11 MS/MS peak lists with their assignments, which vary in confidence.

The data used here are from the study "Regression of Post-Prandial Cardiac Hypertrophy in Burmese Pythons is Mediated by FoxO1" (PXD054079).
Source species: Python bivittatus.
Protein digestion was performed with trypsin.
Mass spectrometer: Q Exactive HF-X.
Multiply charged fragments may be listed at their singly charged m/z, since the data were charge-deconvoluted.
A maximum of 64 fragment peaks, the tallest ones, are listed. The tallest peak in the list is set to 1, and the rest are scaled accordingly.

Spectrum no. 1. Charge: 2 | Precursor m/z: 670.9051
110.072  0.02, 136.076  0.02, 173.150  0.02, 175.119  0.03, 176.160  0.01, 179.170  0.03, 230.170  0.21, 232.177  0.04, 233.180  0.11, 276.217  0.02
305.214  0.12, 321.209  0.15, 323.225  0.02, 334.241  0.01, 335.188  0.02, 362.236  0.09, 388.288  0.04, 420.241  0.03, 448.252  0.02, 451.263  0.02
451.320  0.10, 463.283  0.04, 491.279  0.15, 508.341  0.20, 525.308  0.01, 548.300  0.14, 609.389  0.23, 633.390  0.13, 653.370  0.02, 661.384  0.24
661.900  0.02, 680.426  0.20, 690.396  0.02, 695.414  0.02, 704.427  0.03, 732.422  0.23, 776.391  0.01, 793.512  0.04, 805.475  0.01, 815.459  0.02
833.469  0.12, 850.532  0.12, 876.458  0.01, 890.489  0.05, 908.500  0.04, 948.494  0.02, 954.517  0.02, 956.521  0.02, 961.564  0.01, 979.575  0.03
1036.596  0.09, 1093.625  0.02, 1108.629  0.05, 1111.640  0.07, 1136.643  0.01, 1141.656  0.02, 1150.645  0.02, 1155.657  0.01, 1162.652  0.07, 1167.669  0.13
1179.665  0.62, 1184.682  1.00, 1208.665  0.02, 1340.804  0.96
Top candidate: (tmtpro)-GEGLATGK(tmtpro)
Confidence: firm
Mass error: -0.0 ppm
Matched intensity: 51%
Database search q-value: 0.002
Source protein: Thyroid hormone receptor-associated protein 3 isoform X1 (THRAP3, A0A9F2R3H0)
Protein positions: 560-567
Organism: Python bivittatus
Ions assigned: tag ion at 305.214; a1 at 334.241; b1 at 362.236; y1 at 451.320; a2 at 463.283; b2 at 491.279; y2 at 508.341; b3 at 548.300; y3 at 609.389; a4 at 633.390; b4 at 661.384; precursor-H2O 2+ at 661.900; y4 at 680.426; a5 at 704.427; b5 at 732.422; y5 at 793.512; a6 at 805.475; b6-H2O at 815.459; b6 at 833.469; y6 at 850.532; b7 at 890.489; y7-H2O at 961.564; y7 at 979.575; precursor at 1340.804

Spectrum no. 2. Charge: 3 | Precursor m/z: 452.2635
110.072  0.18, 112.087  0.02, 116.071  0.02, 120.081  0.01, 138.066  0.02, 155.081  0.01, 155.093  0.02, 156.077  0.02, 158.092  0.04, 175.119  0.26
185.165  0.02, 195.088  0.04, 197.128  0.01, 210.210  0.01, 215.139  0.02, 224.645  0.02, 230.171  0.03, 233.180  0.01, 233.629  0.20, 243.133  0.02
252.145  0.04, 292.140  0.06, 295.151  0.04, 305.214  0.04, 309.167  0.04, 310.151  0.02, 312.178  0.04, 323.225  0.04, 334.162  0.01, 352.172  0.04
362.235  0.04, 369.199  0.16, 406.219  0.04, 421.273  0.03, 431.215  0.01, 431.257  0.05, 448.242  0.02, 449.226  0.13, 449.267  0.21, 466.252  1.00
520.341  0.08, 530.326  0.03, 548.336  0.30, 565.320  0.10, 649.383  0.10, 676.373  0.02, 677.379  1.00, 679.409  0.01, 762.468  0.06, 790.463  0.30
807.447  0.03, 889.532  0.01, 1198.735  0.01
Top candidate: (tmtpro)-GSVELVPGHR
Confidence: firm
Mass error: -0.2 ppm
Matched intensity: 92%
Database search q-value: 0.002
Source protein: Titin (TTN, A0A9F5I8Y1)
Protein positions: 7362-7371
Organism: Python bivittatus
Ions assigned: imm. H at 110.072; imm. R-NH3 at 112.087; internal-PG at 155.081; y1-NH3 at 158.092; y1 at 175.119; internal-GH at 195.088; internal-VP at 197.128; internal-EL-CO at 215.139; y4 2+ at 233.629; internal-EL at 243.133; internal-PGH at 292.140; y2-NH3 at 295.151; tag ion at 305.214; y2 at 312.178; y3-NH3 at 352.172; b1 at 362.235; y3 at 369.199; a2 at 421.273; b2-H2O at 431.257; y4-H2O at 448.242; y4-NH3 at 449.226; b2 at 449.267; y4 at 466.252; a3 at 520.341; b3-H2O at 530.326; b3 at 548.336; y5 at 565.320; a4 at 649.383; b4 at 677.379; a5 at 762.468; b5 at 790.463; y7 at 807.447; b6 at 889.532

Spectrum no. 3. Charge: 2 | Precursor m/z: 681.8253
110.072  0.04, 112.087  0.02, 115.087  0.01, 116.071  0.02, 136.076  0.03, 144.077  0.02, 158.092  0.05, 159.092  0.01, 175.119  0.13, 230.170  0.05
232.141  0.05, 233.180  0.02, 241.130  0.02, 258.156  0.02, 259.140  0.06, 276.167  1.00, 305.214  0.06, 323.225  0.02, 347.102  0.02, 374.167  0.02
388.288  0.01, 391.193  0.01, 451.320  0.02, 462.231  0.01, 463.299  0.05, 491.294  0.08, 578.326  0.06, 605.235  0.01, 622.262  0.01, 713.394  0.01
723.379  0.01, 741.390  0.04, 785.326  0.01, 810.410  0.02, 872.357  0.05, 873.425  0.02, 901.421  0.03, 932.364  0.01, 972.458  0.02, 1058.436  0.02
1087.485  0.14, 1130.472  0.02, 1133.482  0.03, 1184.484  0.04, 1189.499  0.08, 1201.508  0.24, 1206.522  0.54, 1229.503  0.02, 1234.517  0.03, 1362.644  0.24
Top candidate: (tmtpro)-WSYC(cam)ADTR
Confidence: firm
Mass error: +0.1 ppm
Matched intensity: 63%
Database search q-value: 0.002
Ions assigned: imm. R-NH3 at 112.087; imm. Y at 136.076; y1-NH3 at 158.092; imm. W at 159.092; y1 at 175.119; y2-H2O at 258.156; y2-NH3 at 259.140; y2 at 276.167; tag ion at 305.214; internal-C(cam)AD at 347.102; y3-NH3 at 374.167; y3 at 391.193; y4 at 462.231; a1 at 463.299; b1 at 491.294; b2 at 578.326; y5-NH3 at 605.235; y5 at 622.262; a3 at 713.394; b3-H2O at 723.379; b3 at 741.390; y6 at 785.326; y7 at 872.357; a4 at 873.425; b4 at 901.421; b5 at 972.458; b6 at 1087.485; precursor at 1362.644

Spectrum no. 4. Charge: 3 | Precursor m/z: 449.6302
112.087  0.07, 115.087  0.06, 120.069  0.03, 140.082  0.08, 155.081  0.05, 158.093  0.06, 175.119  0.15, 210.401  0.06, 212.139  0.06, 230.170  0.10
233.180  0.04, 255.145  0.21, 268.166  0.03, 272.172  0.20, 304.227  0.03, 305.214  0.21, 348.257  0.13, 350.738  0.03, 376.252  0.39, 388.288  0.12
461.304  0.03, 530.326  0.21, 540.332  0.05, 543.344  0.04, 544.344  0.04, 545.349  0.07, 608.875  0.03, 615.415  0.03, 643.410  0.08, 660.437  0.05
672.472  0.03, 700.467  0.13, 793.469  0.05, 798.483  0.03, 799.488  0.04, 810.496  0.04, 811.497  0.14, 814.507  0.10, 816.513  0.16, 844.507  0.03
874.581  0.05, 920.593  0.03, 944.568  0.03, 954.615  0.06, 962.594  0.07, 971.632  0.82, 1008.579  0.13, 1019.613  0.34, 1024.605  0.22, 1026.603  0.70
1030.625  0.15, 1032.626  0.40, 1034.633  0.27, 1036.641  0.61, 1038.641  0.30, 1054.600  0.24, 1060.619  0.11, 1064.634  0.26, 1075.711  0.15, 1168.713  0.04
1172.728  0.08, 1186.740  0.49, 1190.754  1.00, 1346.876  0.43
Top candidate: (tmtpro)-APGLK(tmtpro)PR
Confidence: good
Mass error: -0.2 ppm
Matched intensity: 33%
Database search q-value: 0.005
Source protein: Titin (TTN, A0A9F5I8Y1)
Protein positions: 10221-10227
Organism: Python bivittatus
Ions assigned: imm. R-NH3 at 112.087; y1-NH3 at 158.093; y1 at 175.119; y2-NH3 at 255.145; internal-PGL at 268.166; y2 at 272.172; tag ion at 305.214; a1 at 348.257; b1 at 376.252; b3 at 530.326; a4 at 615.415; b4 at 643.410; internal-PGLK(tmtpro) at 700.467; y5 at 874.581; y6-NH3 at 954.615; y6 at 971.632; b5 at 1075.711; precursor at 1346.876

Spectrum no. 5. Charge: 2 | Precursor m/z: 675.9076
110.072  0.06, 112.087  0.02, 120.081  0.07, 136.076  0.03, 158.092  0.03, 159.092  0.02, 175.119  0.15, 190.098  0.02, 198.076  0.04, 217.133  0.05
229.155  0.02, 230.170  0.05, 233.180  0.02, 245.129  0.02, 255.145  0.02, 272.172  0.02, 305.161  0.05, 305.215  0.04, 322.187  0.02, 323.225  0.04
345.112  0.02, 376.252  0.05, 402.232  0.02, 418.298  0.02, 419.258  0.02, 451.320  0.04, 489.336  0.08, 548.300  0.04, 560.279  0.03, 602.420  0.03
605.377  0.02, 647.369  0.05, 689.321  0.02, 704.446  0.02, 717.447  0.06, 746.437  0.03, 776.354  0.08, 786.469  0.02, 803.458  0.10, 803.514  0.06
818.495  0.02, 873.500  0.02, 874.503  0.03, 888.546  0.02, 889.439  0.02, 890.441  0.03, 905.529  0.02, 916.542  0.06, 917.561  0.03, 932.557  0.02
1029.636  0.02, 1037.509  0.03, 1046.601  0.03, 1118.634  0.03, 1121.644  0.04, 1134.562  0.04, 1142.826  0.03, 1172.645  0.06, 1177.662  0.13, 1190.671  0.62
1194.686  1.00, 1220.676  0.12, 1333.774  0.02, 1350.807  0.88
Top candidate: (tmtpro)-NEVVGLIFR
Confidence: firm
Mass error: +1.1 ppm
Matched intensity: 36%
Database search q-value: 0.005
Source protein: ATPase family AAA domain-containing protein 1-like (LOC103067745, A0A9F5J458)
Protein positions: 14-22
Organism: Python bivittatus
Ions assigned: imm. R-NH3 at 112.087; imm. F at 120.081; y1-NH3 at 158.092; y1 at 175.119; y2-NH3 at 305.161; tag ion at 305.215; y2 at 322.187; b1 at 419.258; b2 at 548.300; y5 at 605.377; b3 at 647.369; y6 at 704.446; b4 at 746.437; b5 at 803.458; y7 at 803.514; a6 at 888.546; b6 at 916.542; b6 iso1 at 917.561; y8 at 932.557; b7 at 1029.636; precursor at 1350.807

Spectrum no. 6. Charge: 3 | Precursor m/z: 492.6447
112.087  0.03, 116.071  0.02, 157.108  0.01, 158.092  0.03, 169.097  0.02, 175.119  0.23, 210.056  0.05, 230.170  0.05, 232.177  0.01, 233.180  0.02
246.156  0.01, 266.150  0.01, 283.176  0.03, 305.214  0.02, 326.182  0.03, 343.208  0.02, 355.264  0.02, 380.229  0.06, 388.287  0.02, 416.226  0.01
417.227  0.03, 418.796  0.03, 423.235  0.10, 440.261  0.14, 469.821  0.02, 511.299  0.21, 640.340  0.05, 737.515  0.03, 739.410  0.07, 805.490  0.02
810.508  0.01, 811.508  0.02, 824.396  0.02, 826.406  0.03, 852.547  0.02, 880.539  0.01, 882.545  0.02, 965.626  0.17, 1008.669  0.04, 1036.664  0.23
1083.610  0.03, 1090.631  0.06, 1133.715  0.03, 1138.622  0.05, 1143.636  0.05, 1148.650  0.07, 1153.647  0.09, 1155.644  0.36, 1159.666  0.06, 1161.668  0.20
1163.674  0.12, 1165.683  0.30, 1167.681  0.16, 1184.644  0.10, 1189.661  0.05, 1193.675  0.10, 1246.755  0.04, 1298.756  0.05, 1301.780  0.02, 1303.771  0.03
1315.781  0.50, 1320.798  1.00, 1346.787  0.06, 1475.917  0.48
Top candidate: (tmtpro)-K(tmtpro)VEAPPAR
Confidence: firm
Mass error: +0.4 ppm
Matched intensity: 33%
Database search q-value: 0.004
Source protein: Titin (TTN, A0A9F5I8Y1)
Protein positions: 9206-9213
Organism: Python bivittatus
Ions assigned: imm. R-NH3 at 112.087; y1-H2O at 157.108; y1-NH3 at 158.092; y1 at 175.119; y2 at 246.156; internal-APP at 266.150; tag ion at 305.214; y3-NH3 at 326.182; y3 at 343.208; b2 2+ at 418.796; y4-NH3 at 423.235; y4 at 440.261; y5 at 511.299; y6 at 640.340; b1 at 737.515; y7 at 739.410; b3 at 965.626; a4 at 1008.669; b4 at 1036.664; b5 at 1133.715; precursor at 1475.917

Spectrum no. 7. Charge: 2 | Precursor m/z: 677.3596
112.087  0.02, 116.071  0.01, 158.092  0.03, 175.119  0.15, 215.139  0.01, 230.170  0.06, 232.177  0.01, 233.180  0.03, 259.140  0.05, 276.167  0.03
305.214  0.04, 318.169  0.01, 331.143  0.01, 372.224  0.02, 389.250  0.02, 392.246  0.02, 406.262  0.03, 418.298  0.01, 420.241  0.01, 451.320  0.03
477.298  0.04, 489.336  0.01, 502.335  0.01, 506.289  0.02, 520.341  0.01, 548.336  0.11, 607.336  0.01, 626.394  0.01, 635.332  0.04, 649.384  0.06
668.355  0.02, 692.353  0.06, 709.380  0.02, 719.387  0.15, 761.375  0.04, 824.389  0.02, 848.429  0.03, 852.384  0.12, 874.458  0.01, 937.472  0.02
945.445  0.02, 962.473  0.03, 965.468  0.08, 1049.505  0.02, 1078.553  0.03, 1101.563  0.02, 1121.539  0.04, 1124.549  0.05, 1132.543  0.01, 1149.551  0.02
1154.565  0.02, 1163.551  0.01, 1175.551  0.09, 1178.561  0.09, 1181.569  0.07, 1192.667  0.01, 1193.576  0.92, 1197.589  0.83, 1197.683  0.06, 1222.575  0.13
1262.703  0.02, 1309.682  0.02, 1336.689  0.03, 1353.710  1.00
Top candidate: (tmtpro)-SNEGC(cam)IITR
Confidence: firm
Mass error: +0.3 ppm
Matched intensity: 40%
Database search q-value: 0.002
Source protein: Acid ceramidase (ASAH1, A0A9F2QUZ0)
Protein positions: 288-296
Organism: Python bivittatus
Ions assigned: imm. R-NH3 at 112.087; y1-NH3 at 158.092; y1 at 175.119; y2-NH3 at 259.140; y2 at 276.167; tag ion at 305.214; y3-NH3 at 372.224; y3 at 389.250; b1 at 392.246; y4 at 502.335; b2 at 506.289; a3 at 607.336; b3 at 635.332; precursor-H2O 2+ at 668.355; b4 at 692.353; y6 at 719.387; a5 at 824.389; y7 at 848.429; b5 at 852.384; a6 at 937.472; y8-NH3 at 945.445; y8 at 962.473; b6 at 965.468; b7 at 1078.553; precursor at 1353.710

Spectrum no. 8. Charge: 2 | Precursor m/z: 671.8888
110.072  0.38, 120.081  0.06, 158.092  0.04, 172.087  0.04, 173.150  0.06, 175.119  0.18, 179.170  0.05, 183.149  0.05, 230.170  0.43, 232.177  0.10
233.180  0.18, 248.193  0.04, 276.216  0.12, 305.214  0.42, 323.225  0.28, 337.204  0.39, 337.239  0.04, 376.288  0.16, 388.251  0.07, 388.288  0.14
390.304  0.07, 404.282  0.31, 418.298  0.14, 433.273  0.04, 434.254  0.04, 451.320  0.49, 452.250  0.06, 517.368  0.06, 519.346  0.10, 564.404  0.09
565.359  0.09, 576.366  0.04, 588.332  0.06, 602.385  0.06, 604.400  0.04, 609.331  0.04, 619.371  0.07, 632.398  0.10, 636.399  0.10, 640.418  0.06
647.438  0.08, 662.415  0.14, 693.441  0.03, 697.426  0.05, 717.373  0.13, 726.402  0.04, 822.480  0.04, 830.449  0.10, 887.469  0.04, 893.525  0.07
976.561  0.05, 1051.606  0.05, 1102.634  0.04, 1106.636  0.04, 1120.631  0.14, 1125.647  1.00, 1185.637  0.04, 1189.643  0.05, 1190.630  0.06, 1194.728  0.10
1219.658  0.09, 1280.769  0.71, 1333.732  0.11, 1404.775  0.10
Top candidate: no reliable match

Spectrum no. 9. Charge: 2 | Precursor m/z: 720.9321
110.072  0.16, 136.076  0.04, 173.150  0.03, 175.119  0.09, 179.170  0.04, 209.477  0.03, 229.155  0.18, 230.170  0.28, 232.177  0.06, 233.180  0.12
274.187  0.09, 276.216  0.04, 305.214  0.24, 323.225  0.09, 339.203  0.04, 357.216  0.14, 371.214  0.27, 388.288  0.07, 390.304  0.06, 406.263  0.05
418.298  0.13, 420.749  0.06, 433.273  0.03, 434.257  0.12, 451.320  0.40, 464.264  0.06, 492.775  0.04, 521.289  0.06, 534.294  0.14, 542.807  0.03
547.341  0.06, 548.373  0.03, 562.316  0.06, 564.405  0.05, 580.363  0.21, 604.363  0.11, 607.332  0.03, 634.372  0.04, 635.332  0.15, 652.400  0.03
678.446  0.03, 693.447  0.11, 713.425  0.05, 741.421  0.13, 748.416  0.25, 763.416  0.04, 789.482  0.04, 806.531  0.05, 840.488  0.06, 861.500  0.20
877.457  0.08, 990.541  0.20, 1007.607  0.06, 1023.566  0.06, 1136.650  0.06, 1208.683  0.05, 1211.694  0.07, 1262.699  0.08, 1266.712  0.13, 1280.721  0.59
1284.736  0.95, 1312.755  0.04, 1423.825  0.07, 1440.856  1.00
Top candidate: (tmtpro)-ESNLIEK(tmtpro)
Confidence: good
Mass error: +1.1 ppm
Matched intensity: 37%
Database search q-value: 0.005
Source protein: Metaxin (MTX3, A0A9F2KU21)
Protein positions: 270-276
Organism: Python bivittatus
Ions assigned: tag ion at 305.214; a1 at 406.263; b1 at 434.257; y1 at 451.320; b2 at 521.289; y2 at 580.363; a3 at 607.332; b3 at 635.332; y3 at 693.447; b4 at 748.416; y4 at 806.531; b5 at 861.500; b6 at 990.541; y6 at 1007.607; precursor at 1440.856

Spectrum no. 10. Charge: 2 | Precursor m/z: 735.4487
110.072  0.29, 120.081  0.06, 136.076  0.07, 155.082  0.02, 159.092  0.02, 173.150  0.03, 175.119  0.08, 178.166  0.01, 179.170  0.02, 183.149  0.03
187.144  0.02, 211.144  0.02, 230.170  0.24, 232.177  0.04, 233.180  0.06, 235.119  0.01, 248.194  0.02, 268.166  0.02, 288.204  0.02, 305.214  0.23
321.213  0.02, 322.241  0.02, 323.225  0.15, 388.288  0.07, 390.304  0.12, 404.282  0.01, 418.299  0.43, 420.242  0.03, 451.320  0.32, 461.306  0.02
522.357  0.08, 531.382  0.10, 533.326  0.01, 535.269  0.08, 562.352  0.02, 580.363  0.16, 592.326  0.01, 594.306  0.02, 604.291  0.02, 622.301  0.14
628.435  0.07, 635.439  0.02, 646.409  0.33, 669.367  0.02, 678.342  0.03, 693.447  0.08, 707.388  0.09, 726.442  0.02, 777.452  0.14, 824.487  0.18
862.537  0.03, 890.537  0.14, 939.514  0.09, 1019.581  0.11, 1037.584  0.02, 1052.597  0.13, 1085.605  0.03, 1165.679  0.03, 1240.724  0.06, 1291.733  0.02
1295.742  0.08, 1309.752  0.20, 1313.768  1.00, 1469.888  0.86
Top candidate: (tmtpro)-LLDMLEK(tmtpro)
Confidence: good
Mass error: +0.6 ppm
Matched intensity: 51%
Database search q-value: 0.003
Source protein: Coiled-coil domain-containing protein 91 isoform X1 (CCDC91, A0A9F5MRR8)
Protein positions: 243-249
Organism: Python bivittatus
Ions assigned: tag ion at 305.214; a1 at 390.304; b1 at 418.299; y1 at 451.320; b2 at 531.382; y2-H2O at 562.352; y2 at 580.363; b3 at 646.409; y3 at 693.447; precursor-H2O 2+ at 726.442; b4 at 777.452; y4 at 824.487; a5 at 862.537; b5 at 890.537; y5 at 939.514; b6 at 1019.581; y6 at 1052.597; precursor at 1469.888

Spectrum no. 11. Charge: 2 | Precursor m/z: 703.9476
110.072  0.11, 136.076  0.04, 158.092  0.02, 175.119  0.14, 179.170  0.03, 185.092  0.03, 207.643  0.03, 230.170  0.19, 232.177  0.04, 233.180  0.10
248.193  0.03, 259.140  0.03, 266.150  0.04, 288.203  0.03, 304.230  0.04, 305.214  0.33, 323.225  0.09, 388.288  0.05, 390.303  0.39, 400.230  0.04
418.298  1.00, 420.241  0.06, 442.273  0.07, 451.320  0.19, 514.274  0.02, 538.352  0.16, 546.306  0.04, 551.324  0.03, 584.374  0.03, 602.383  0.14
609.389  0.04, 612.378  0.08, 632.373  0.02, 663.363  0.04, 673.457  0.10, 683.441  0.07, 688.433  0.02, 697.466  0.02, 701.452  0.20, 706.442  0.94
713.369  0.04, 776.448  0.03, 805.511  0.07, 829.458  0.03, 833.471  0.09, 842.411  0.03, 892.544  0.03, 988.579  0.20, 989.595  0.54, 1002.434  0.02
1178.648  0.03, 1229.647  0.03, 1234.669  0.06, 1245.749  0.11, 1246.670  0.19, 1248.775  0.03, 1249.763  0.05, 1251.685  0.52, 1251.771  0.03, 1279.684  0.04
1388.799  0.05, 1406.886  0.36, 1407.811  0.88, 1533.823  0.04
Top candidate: (tmtpro)-LPSVPASK(tmtpro)
Confidence: firm
Mass error: +1.2 ppm
Matched intensity: 54%
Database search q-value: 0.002
Source protein: Charged multivesicular body protein 4a (CHMP4A, A0A9F2RE05)
Protein positions: 195-202
Organism: Python bivittatus
Ions assigned: internal-PS at 185.092; tag ion at 305.214; a1 at 390.303; b1 at 418.298; y1 at 451.320; y2 at 538.352; b3-H2O at 584.374; b3 at 602.383; y3 at 609.389; a4 at 673.457; b4-H2O at 683.441; y4-H2O at 688.433; b4 at 701.452; y4 at 706.442; y5 at 805.511; y6 at 892.544; y7 at 989.595; precursor at 1406.886